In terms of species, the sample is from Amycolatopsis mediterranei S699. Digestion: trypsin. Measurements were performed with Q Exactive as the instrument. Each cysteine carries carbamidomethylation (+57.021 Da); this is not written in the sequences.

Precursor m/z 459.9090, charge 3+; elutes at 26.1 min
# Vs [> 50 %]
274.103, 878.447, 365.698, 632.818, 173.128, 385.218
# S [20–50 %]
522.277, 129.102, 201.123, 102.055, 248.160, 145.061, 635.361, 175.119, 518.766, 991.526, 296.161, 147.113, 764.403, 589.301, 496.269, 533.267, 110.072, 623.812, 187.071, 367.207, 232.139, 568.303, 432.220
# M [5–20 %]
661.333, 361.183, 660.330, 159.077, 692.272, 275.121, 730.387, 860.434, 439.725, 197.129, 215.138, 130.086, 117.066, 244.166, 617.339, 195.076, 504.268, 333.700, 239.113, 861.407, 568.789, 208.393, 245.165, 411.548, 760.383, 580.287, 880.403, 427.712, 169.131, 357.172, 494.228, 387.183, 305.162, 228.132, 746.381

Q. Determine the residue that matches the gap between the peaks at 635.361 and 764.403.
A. Observed 129.042, residue mass 129.043, matched to glutamate (E).

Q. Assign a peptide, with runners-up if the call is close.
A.
#1 ISGEINELHHTK (0.99)

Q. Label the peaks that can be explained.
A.
| m/z | ion |
|---|---|
| 147.113 | y1 |
| 248.160 | y2 |
| 385.218 | y3 |
| 522.277 | y4 |
| 635.361 | y5 |
| 764.403 | y6 |
| 878.447 | y7 |
| 439.725 | y7++ |
| 991.526 | y8 |
| 496.269 | y8++ |
| 589.301 | y10++ |
| 632.818 | y11++ |
| 201.123 | b2 |
| 387.183 | b4 |
| 129.102 | y1-H2O |
| 130.086 | y1-NH3 |
| 367.207 | y3-H2O |
| 504.268 | y4-H2O |
| 860.434 | y7-H2O |
| 623.812 | y11-H2O++ |
| 173.128 | a2 |
| 117.066 | SG-CO internal |
| 145.061 | SG internal |
| 159.077 | GE-CO internal |
| 187.071 | GE internal |
| 228.132 | IN internal |
| 239.113 | HT internal |
| 274.103 | SGE internal |
| 102.055 | Imm-E |
| 110.072 | Imm-H |

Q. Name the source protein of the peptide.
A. Superoxide dismutase (RAM_43515, A0A9R0P6M6), residues 20 to 31.

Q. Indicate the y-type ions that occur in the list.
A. y1, y2, y3, y4, y5, y6, y7, y8, y10 and y11.

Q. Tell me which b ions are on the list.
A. b2 and b4.